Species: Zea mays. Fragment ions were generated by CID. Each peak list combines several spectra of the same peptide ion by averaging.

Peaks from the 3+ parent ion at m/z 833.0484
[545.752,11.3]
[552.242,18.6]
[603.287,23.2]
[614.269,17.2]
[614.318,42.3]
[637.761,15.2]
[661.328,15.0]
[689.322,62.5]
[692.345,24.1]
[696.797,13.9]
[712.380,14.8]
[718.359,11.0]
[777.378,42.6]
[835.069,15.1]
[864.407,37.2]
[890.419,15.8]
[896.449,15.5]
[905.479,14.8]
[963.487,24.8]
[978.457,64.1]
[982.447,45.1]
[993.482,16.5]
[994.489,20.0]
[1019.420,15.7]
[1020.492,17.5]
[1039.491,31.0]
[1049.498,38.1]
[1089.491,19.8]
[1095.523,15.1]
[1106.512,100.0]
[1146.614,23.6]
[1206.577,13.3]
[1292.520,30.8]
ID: YPEWIADGSTGDVGANSYYLYR, good
Monoisotopic mass: 2496.1234 Da
Intensity explained: 55%
Order not shown by the fragments: Y1-I5, A6-S9, T10-D12, Y19-R22
Assigned peaks: 603.287 (y10²⁺) | 614.318 (y4) | 661.328 (a5) | 689.322 (b5) | 777.378 (y5) | 864.407 (y6) | 978.457 (y7) | 1019.420 (b9) | 1049.498 (y8) | 1089.491 (y9-NH3) | 1106.512 (y9) | 1292.520 (b12)